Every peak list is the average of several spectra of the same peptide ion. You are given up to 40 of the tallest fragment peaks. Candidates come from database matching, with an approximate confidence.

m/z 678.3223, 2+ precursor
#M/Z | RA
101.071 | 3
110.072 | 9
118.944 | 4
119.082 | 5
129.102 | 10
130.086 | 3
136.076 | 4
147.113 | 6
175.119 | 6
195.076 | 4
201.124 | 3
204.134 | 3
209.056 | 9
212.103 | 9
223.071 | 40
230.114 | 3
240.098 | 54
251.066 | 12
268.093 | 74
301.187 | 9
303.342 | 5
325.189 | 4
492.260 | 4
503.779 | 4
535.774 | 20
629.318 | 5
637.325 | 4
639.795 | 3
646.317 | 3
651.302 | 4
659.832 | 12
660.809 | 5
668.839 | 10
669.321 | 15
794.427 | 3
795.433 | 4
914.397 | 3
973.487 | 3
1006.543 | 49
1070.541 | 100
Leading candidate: [+42.0106]-NEPSGSLHGLM[+15.9949]R
Conf.: probable
Not ruled out: nothing close
Mods: acetylation on the N-terminus and oxidation on M11
Elemental formula: C55H90N18O20S
Bonds covered: 5 of 11
Protein's organism: Escherichia coli
Residues the ladder does not order: N1-E2, S4-L7, G9-M11
Fragment annotation:
110.072 → imm H
175.119 → y1
201.124 → SL internal
268.093 → b2-H2O
492.260 → y4
503.779 → y10-CH4SO++
535.774 → y10++
629.318 → y5
646.317 → p-CH4SO++
669.321 → p-H2O++
973.487 → y9
1006.543 → y10-CH4SO
1070.541 → y10

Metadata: Organism of origin: Escherichia coli. Note that fragmentation was by HCD.